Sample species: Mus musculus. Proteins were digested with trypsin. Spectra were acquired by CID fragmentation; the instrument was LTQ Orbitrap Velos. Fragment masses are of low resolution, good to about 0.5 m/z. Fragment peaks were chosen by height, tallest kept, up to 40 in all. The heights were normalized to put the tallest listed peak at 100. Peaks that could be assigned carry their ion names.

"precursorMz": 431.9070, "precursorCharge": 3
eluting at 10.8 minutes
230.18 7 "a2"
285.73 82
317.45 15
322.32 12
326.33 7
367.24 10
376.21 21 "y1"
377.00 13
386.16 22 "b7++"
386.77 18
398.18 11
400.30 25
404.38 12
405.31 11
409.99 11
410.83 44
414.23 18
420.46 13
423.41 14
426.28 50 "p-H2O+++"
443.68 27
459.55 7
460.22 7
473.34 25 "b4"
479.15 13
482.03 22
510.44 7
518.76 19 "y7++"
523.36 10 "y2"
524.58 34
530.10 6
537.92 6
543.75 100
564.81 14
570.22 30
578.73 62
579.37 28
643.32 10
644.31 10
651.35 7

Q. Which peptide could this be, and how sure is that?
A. [+42.0106]-SQSQNAIFK[+229.1629]
Chance of being right: 95%